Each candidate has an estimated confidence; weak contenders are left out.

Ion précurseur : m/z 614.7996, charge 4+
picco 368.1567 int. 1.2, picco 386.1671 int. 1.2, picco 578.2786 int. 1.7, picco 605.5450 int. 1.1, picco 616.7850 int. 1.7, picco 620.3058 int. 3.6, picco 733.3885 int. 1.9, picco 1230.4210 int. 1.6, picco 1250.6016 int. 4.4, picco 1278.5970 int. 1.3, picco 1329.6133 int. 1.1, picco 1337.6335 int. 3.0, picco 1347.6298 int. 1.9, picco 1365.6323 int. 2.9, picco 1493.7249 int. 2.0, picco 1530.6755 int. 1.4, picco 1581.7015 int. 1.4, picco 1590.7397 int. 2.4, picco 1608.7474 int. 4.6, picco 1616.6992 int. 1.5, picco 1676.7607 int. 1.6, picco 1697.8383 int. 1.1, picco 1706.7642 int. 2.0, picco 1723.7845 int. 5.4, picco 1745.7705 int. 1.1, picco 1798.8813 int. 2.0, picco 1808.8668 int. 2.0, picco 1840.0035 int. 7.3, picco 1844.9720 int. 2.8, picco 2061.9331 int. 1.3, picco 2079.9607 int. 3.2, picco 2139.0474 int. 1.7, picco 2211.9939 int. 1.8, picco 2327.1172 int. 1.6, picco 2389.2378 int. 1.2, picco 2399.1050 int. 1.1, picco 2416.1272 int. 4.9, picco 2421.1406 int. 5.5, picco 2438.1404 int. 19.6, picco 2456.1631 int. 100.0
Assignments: nothing assigned
Likeliest peptide: no confident match
Measured neutral mass: 2455.169 Da

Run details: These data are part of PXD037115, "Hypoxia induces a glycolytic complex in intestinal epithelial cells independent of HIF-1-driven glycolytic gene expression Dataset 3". The sample originates from Homo sapiens. The study asks how hypoxia promotes glycolysis beyond HIF-1-driven transcription of glycolytic enzymes. Rate-limiting glycolytic enzymes were immunoprecipitated from Caco-2 intestinal epithelial cells kept in normoxia or hypoxia (1% O2), and their interactomes were analysed by mass spectrometry. Conditions of this sample: strain: Caco-2; material: cells. Proteolysis: trypsin. What were the spectra measured on? Q Exactive. Fragment m/z values are singly charged equivalents where a charge could be assigned, and as recorded otherwise.